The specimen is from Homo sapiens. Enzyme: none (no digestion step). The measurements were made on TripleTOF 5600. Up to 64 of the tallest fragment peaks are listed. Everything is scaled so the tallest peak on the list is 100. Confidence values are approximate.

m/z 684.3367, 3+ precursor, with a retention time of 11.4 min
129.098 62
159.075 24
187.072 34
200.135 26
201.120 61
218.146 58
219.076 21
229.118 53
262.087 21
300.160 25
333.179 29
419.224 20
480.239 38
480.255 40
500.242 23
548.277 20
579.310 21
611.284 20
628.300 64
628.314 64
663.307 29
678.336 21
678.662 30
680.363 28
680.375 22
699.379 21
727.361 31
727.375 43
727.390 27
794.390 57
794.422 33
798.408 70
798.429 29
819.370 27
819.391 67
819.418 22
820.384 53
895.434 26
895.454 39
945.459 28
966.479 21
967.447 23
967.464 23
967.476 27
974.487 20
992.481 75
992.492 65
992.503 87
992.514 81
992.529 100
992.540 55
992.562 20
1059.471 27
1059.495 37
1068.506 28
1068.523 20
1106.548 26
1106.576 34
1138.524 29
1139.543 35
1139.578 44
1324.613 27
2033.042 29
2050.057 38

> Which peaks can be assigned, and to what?
159.075 is a2 | 187.072 is b2 | 200.135 is y2-H2O | 201.120 is y2-NH3 | 218.146 is y2 | 333.179 is y3 | 480.239 is y4 | 500.242 is b5 | 579.310 is y5 | 611.284 is b6-NH3 | 628.300 is b6 | 678.336 is precursor-H2O+++ | 678.662 is precursor-NH3+++ | 680.363 is y6 | 699.379 is a7 | 727.375 is b7 | 794.390 is y7 | 798.408 is b8 | 895.454 is y8 | 945.459 is b9 | 974.487 is y9-H2O | 992.503 is y9 | 1059.495 is b10 | 1106.548 is y10 | 1138.524 is b11-H2O | 1139.543 is b11-NH3 | 1324.613 is y12

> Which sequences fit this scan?
DAAKNQVAM(ox)NPTNTVFDAK 99%

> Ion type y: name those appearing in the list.
y2, y3, y4, y5, y6, y7, y8, y9, y10 and y12.

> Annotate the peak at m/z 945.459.
At m/z 945.459: b9, corresponding to the first 9 residues (DAAKNQVAM), charge 1+.

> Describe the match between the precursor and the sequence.
The mass error is +4.5 ppm, as the calculated m/z is 684.3336.

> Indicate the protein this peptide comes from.
Heat shock cognate 71 kDa protein (HSPA8, P11142), residues 53 to 71.